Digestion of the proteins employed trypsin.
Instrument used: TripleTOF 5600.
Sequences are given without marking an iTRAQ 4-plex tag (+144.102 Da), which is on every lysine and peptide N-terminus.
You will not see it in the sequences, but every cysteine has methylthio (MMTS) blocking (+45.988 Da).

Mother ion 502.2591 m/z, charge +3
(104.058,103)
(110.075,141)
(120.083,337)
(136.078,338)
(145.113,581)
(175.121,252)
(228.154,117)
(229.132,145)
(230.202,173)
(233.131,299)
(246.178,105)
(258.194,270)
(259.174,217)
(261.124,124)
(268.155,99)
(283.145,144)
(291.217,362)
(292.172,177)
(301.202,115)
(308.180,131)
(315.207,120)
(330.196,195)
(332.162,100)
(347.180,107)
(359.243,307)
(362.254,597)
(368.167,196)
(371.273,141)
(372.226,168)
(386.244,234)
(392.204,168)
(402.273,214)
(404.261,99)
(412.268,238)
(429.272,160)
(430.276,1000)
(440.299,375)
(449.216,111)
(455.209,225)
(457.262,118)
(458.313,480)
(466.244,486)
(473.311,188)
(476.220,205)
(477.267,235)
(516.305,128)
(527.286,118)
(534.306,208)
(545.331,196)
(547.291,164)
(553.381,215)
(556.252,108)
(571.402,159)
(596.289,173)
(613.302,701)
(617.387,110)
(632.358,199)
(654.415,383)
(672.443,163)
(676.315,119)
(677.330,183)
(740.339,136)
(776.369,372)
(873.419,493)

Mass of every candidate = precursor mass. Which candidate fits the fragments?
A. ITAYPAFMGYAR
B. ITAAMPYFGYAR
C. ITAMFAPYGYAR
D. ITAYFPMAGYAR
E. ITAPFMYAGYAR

B
Match counts for b and y ions: 5 for A, 9 for B, 5 for C, 5 for D and 5 for E.

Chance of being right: 0.99
Assignments:
120.083 → immonium F
136.078 → immonium Y
175.121 → y1
229.132 → y2-NH3
230.202 → a1
258.194 → b1
359.243 → b2
412.268 → b3-H2O
430.276 → b3
449.216 → y4-NH3
466.244 → y4
596.289 → y5-NH3
613.302 → y5
632.358 → b5
776.369 → y6
873.419 → y7